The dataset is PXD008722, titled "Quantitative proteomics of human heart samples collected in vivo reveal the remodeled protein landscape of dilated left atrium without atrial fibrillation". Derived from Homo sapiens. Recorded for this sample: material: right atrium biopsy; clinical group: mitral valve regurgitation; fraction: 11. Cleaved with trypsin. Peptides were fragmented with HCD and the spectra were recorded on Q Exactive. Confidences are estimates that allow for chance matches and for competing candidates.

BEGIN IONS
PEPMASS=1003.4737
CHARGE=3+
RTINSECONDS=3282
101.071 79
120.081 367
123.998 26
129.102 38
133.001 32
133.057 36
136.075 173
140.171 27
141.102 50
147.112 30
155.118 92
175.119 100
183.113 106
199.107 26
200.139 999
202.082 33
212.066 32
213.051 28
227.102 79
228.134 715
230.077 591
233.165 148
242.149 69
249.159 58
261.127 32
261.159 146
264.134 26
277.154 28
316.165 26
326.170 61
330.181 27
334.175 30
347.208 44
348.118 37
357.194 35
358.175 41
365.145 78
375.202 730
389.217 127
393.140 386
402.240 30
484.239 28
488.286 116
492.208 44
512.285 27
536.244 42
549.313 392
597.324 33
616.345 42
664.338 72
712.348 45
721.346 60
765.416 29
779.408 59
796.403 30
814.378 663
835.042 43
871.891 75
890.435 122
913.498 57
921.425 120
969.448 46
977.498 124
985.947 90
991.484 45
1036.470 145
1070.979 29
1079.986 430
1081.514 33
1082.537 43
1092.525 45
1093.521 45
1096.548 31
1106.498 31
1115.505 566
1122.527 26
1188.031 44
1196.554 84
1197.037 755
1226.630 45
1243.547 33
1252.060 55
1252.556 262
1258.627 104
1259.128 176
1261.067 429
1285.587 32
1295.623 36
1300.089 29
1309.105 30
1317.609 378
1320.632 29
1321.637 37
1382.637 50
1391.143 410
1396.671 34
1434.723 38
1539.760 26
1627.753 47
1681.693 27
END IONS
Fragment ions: 200.139 a2 | 1197.037 y20^2+ | 375.202 b3 | 228.134 b2 | 814.378 y13^2+ | 1115.505 y19^2+ | 1079.986 y18^2+ | 1261.067 y21^2+ | 1391.143 y23^2+ | 549.313 y4 | 1317.609 y22^2+ | 120.081 imm. F | 1252.556 y21-NH3^2+ | 136.075 imm. Y | 233.165 internal IF-CO | 261.159 internal IF | 1036.470 y17^2+ | 389.217 internal FLQ | 890.435 y7 | 921.425 y15^2+ | 488.286 b4 | 175.119 y1 | 985.947 y16^2+ | 227.102 internal PE | 101.071 imm. Q | 871.891 y14^2+ | 664.338 y5 | 242.149 internal LQ | 721.346 y11^2+ | 779.408 b6 | 1252.060 y21-H2O^2+ | 1382.637 y23-NH3^2+ | 1627.753 y13 | 991.484 y8 | 712.348 y11-H2O^2+ | 1188.031 y20-H2O^2+ | 347.208 a3 | 616.345 b5 | 358.175 b3-NH3 | 357.194 b3-H2O | 1285.587 y10 | 1106.498 y19-H2O^2+ | 1309.105 y22-NH3^2+ | 1070.979 y18-H2O^2+ | 199.107 internal TP | 1122.527 y9
Assignment: NIFLQYASTEVDGERYMTPEDFVQR - 0.99
Modified residues: none
Calculated monoisotopic mass: 3007.4022 Da
Mass error: -1.0 ppm
Intensity explained: 74%
Bond coverage: 19 of 24
Taxon: Homo sapiens
Residues the ladder does not order: N1-I2, G13-E14, P19-E20, F22-Q24